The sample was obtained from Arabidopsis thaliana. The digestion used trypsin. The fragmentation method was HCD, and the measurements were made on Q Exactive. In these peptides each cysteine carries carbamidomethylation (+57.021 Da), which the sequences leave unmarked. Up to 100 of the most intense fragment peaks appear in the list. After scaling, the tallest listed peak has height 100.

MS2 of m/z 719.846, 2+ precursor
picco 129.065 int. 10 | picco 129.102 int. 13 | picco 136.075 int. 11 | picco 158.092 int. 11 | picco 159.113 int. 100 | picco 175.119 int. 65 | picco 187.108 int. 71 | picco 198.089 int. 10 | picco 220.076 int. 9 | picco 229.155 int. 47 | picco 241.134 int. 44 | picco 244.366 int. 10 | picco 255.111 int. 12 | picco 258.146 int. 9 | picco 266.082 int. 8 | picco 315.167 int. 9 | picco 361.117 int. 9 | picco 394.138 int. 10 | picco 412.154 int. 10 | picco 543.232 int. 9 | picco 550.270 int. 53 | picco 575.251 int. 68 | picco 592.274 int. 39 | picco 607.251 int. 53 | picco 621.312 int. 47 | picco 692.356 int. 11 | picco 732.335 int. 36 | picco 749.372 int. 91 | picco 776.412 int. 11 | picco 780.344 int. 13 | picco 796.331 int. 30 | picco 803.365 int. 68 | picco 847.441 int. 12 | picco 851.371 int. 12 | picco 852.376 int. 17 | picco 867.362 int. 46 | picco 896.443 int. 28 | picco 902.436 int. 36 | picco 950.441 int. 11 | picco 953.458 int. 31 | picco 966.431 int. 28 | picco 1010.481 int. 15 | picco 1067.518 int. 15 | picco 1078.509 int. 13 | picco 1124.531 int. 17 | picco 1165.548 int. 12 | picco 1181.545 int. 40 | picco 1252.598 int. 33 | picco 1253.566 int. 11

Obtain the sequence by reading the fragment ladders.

The precursor at m/z 719.846, charge 2+, has a neutral mass of 1437.677 Da.

y series, read from the C-terminus, starting from water plus a proton (19.018):
y1 175.119: +156.101 = R
y? 550.270: +375.151 = a stretch that the mass alone does not identify
y? 621.312: +71.042 = A
y? 692.356: +71.044 = A
y? 749.372: +57.016 = G
y? 896.443: +147.071 = F
y? 953.458: +57.015 = G
y? 1010.481: +57.023 = G
y? 1067.518: +57.037 = G
y? 1124.531: +57.013 = G
y? 1181.545: +57.014 = G
y? 1252.598: +71.053 = A
Step from the last y ion to MH+: 186.09 = tentatively W, or S + V, order unknown

The b series is read from the N-terminus and starts from a proton (1.007):
b2 187.108: +186.101 = tentatively S + V, order unknown
b3 258.146: +71.038 = A
b4 315.167: +57.021 = G

The steps fix (186.101 Da)AGGGGGFGAA(375.151 Da)R, where a mass stands for residues that they leave open.

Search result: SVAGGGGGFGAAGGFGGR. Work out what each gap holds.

Gap 186.101 -> SV (186.100)
Gap 375.151 -> GGFGG (375.154)
Its calculated mass is 1437.675 Da, and the precursor gives 1437.677.

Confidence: 99%
Peak assignments:
mz,ion
129.065,AG internal
158.092,y1-NH3
159.113,a2
175.119,y1
187.108,b2
258.146,b3
315.167,b4
550.270,y6
621.312,y7
692.356,y8
732.335,y9-NH3
749.372,y9
896.443,y10
953.458,y11
1010.481,y12
1067.518,y13
1124.531,y14
1181.545,y15
1252.598,y16